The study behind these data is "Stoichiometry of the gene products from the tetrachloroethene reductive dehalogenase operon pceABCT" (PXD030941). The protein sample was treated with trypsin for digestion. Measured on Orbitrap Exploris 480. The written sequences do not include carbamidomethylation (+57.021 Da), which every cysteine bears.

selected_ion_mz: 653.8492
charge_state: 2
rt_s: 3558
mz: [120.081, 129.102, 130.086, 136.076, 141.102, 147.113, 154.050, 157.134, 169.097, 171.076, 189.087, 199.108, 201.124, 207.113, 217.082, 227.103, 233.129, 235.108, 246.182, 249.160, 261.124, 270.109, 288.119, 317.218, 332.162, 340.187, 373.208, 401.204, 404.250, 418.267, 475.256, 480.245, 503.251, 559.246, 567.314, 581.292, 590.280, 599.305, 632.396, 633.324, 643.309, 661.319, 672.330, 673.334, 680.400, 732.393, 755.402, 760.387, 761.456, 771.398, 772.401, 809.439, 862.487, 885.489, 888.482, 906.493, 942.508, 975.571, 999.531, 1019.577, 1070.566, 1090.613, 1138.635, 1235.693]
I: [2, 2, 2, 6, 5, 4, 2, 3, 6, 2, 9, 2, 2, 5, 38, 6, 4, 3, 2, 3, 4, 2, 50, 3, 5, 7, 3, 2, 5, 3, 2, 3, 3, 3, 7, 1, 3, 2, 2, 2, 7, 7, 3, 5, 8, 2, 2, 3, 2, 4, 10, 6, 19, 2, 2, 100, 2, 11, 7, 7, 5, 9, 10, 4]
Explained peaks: 129.102 is y1-H2O, 130.086 is y1-NH3, 136.076 is imm(Y), 147.113 is y1, 189.087 is a2, 199.108 is int PE-CO, 217.082 is b2, 227.103 is int PE, 246.182 is y2, 270.109 is b3-H2O, 288.119 is b3, 317.218 is y3, 340.187 is int LPE, 373.208 is a4, 401.204 is b4, 404.250 is y4, 480.245 is b5-H2O, 503.251 is int PEIY, 567.314 is y5, 590.280 is int PEIYS, 661.319 is int PEIYSA, 680.400 is y6, 809.439 is y7, 888.482 is y8-H2O, 906.493 is y8, 1019.577 is y9, 1090.613 is y10
ID: SEALPEIYSAVK (0.99)
Modifications: none; Elemental formula: C59H95N13O20; Precursor mass error: +1.7 ppm; Intensity explained: 65%; Cleavages seen: 10 of 11; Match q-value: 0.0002; Observed mass: 1305.684 Da